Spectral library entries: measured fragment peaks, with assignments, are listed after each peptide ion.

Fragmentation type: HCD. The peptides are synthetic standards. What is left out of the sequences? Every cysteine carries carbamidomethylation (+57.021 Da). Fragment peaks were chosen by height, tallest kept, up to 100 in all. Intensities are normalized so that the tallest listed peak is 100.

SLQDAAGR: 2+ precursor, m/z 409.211
101.071	6	imm Q
128.107	2	?
131.118	1	?
158.092	3	y1-NH3
172.107	1	?
173.128	100	a2
175.119	6	y1
181.060	1	?
187.071	1	internal DA
187.611	1	y4 2+
198.087	1	?
201.123	11	b2
215.113	5	y2-NH3
226.081	2	?
227.066	3	?
232.140	13	y2
242.150	1	internal LQ
244.092	4	internal QD
270.108	1	?
286.150	3	y3-NH3
298.103	4	?
300.148	24	y6-H2O 2+
303.177	13	y3
315.129	3	internal QDA
323.135	1	?
341.145	1	?
357.185	2	y4-NH3
368.156	1	?
369.139	1	?
374.214	39	y4
386.167	1	internal QDAA
472.215	2	y5-NH3
489.241	38	y5
599.289	7	y6-H2O
600.274	22	y6-NH3
617.299	55	y6
Chance of being right: 99%

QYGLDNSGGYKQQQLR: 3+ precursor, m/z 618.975
107.049	1	?
129.066	1	?
129.102	18	?
136.076	20	imm Y
143.118	16	internal GL-CO
171.113	7	internal GL
175.119	14	y1
202.084	6	internal NS
215.139	2	?
219.112	3	?
229.119	2	internal LD
230.077	4	internal DN
243.134	2	?
246.124	17	?
247.107	36	?
264.134	21	a2
271.176	1	y2-NH3
274.119	8	b2-H2O
275.102	13	b2-NH3
286.140	6	internal GLD
288.203	7	y2
292.129	4	b2
292.166	3	internal YK
299.099	2	?
304.129	2	?
327.687	2	?
331.140	3	b3-H2O
332.122	4	b3-NH3
337.151	2	?
349.148	2	b3
355.161	1	?
371.662	3	?
392.233	2	?
400.175	3	?
400.740	9	y6 2+
414.126	2	?
416.265	9	y3
417.213	6	?
444.223	2	b4-H2O
445.209	3	b4-NH3
482.272	5	y7 2+
487.212	2	?
510.784	6	y8 2+
527.292	2	y4-NH3
530.780	2	y9-NH3 2+
539.294	21	y9 2+
544.320	20	y4
559.252	10	b5-H2O
560.248	3	?
566.215	1	?
573.806	4	y10-H2O 2+
574.300	4	y10-NH3 2+
582.810	30	y10 2+
587.802	2	?
601.291	2	?
606.970	5	?
607.297	16	?
612.971	100	parent-H2O 3+
622.311	2	?
622.808	3	?
630.827	4	y11-H2O 2+
631.318	14	y11-NH3 2+
638.289	2	?
639.831	45	y11 2+
645.316	2	?
647.296	2	b12-H2O 2+
654.374	2	?
655.355	6	y5-NH3
656.368	2	?
672.379	42	y5
673.392	11	?
674.274	1	b6-NH3
679.828	4	?
680.324	5	?
688.341	8	y12-H2O 2+
688.833	26	y12-NH3 2+
697.345	82	y12 2+
702.335	2	?
702.830	3	?
745.376	3	y13-NH3 2+
753.886	11	y13 2+
760.324	1	b7-H2O
764.880	3	?
773.392	4	y14-H2O 2+
773.887	13	y14-NH3 2+
782.398	59	y14 2+
800.475	18	y6
817.349	2	b8-H2O
855.417	2	y15-NH3 2+
863.929	8	y15 2+
874.371	8	b9-H2O
963.540	5	y7
993.454	2	?
1009.441	4	?
1020.570	6	?
1037.436	6	b10-H2O
1077.580	11	y9
1164.617	4	y10
1165.597	3	?
1393.697	1	?
Chance of being right: 99%

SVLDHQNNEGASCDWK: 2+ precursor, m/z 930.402
110.071	6	imm H
129.102	8	y1-H2O
130.086	3	y1-NH3
147.113	12	y1
159.091	8	imm W
159.112	6	a2
187.108	13	b2
288.168	3	?
315.179	5	y2-H2O
316.167	5	y2-NH3
333.192	90	y2
349.150	4	?
350.683	3	?
363.100	7	?
415.221	5	b4
448.218	11	y3
505.208	3	?
524.285	12	a5
526.489	3	?
534.267	3	b5-H2O
552.275	21	b5
569.303	4	?
571.146	4	?
590.511	3	?
608.253	15	y4
617.771	3	b12-H2O 2+
662.325	3	b6-H2O
677.259	4	?
680.335	22	b6
695.281	23	y5
714.773	4	?
723.296	57	y12 2+
739.905	3	?
746.571	3	?
763.796	3	?
764.302	5	b14 2+
766.320	8	y6
772.297	5	y13-NH3 2+
780.809	26	y13 2+
793.826	5	?
794.384	11	b7
795.367	3	?
819.837	4	?
823.339	24	y7
828.849	10	y14-NH3 2+
837.350	54	y14 2+
857.346	7	b15 2+
866.459	6	?
884.906	5	?
892.379	4	?
894.417	3	?
898.414	5	?
898.932	3	?
908.428	13	b8
912.408	7	?
912.884	9	?
921.401	57	parent-H2O 2+
921.893	100	parent-NH3 2+
952.384	12	y8
1037.465	23	b9
1066.442	11	?
1094.484	9	b10
1113.394	5	?
1165.523	20	b11
1180.466	33	y10
1227.069	3	?
1228.415	3	?
1235.562	3	?
1243.582	3	?
1250.555	3	?
1252.554	6	b12
1257.062	3	?
1290.526	4	y11-H2O
1291.502	11	y11-NH3
1308.530	19	y11
1315.476	3	?
1334.081	3	?
1341.551	3	?
1346.574	3	?
1347.579	3	?
1411.518	4	?
1412.602	5	b13
1413.577	6	?
1421.806	3	?
1445.576	9	y12
1509.613	3	b14-H2O
1510.579	9	b14-NH3
1527.610	54	b14
1543.627	4	?
1560.622	7	y13
1611.379	3	?
1642.084	3	?
1673.680	3	y14
1685.666	3	?
1692.644	3	?
1704.349	3	?
1713.675	6	b15
1714.729	6	?
1735.934	3	?
1814.324	3	?
Chance of being right: 99%